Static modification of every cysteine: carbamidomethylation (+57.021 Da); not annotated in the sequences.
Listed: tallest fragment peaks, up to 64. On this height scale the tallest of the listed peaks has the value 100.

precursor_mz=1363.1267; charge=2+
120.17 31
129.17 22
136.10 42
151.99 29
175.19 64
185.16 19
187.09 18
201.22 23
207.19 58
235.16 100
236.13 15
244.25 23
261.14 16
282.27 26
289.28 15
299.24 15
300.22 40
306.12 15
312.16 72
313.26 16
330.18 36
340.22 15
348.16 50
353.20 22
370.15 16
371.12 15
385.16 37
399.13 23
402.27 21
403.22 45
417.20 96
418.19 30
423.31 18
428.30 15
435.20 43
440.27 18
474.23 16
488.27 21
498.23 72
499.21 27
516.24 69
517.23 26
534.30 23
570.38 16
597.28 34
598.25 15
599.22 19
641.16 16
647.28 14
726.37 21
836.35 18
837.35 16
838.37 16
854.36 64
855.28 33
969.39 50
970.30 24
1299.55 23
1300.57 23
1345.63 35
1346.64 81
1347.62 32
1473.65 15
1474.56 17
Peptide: SFISVIAGGFGTDGSSTGDDQEVGEHR
Confidence: 99%
Also possible: n/a
Modifications: none | Precursor mass error: +4.6 ppm | Intensity explained: 55% | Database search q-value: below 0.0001 | Organism: Escherichia coli | Neutral mass: 2724.239 Da
Matched peaks:
120.17  F immonium
175.19  y1
207.19  a2
235.16  b2
312.16  y2
330.18  b3-18
348.16  b3
417.20  b4-18
418.19  b4-18 M+1
435.20  b4
498.23  y4
499.21  y4 M+1
516.24  b5-18
517.23  b5-18 M+1
534.30  b5
597.28  y5
598.25  y5 M+1
647.28  b6
726.37  y6
836.35  y7-18 or y16-18(2+)
854.36  y7
855.28  y7 M+1
969.39  y8
970.30  y8 M+1
1473.65  y14
1474.56  y14 M+1

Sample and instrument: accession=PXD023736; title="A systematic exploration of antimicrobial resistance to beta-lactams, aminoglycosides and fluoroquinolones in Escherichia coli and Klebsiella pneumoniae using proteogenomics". Sample: Escherichia coli. Conditions of this sample: material: cell pellet; medium: Mueller-Hinton II broth; time: overnight culture. Protease used: trypsin. MS/MS on Orbitrap Fusion Lumos, fragmentation by HCD. Fragments were measured at unit resolution, so match them within 0.5 m/z.